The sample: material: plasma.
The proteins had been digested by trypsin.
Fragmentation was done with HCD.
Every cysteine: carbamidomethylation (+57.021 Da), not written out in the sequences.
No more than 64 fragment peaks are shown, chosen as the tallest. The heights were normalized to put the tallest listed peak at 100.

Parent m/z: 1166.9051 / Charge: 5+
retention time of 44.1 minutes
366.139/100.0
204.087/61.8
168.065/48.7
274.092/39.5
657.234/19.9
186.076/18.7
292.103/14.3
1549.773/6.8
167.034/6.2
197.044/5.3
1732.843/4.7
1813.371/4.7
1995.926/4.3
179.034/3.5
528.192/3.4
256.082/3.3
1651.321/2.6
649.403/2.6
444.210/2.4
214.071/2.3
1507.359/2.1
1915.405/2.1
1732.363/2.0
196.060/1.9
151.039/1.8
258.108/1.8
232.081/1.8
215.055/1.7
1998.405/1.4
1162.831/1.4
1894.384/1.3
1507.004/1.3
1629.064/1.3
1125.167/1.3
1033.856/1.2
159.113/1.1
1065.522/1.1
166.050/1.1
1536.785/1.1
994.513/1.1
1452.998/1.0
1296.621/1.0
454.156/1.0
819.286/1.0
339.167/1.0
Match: unidentified
Measured neutral mass: 5829.489 Da